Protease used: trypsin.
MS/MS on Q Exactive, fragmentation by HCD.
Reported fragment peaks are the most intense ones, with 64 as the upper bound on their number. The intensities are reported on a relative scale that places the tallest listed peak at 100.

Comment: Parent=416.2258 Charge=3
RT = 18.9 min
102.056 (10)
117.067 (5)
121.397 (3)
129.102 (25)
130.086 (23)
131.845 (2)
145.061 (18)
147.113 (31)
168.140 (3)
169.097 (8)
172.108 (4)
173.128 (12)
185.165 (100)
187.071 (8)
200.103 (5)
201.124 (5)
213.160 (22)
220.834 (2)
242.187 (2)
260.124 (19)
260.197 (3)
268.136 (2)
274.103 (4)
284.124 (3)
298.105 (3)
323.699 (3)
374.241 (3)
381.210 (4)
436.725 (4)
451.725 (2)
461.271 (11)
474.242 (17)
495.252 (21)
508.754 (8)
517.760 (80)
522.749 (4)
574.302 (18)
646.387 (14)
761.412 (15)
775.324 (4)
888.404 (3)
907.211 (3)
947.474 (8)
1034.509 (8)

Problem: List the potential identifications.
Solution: VLSGEDK(+57.02)SNIK 0.90

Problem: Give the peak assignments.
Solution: 102.06 [Imm-E]; 117.07 [int SG-28]; 129.10 [y1-18]; 130.09 [y1-17]; 145.06 [int SG]; 147.11 [y1]; 173.13 [int LS-28]; 185.17 [a2]; 187.07 [int GE]; 201.12 [int LS]; 213.16 [b2]; 242.19 [y2-18]; 260.20 [y2]; 274.10 [int SGE]; 323.70 [y5^2]; 374.24 [y3]; 381.21 [y6^2]; 436.73 [y7-18^2]; 461.27 [y4]; 474.24 [y8^2]; 508.75 [y9-18^2]; 517.76 [y9^2]; 574.30 [y10^2]; 646.39 [y5]; 761.41 [y6]; 947.47 [y8]; 1034.51 [y9]

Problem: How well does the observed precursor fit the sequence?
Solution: theoretical_mz=416.2261; error=-0.7 ppm.

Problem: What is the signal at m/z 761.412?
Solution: The peak at m/z 761.412 is the ion y6, which here means the last 6 residues (DKSNIK), charge 1+.

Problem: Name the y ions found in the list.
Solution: y1, y2, y3, y4, y5, y6, y8, y9 and y10.

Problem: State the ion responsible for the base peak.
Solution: Identity of m/z 185.165: a2 - the first 2 residues (VL), charge 1+, minus CO.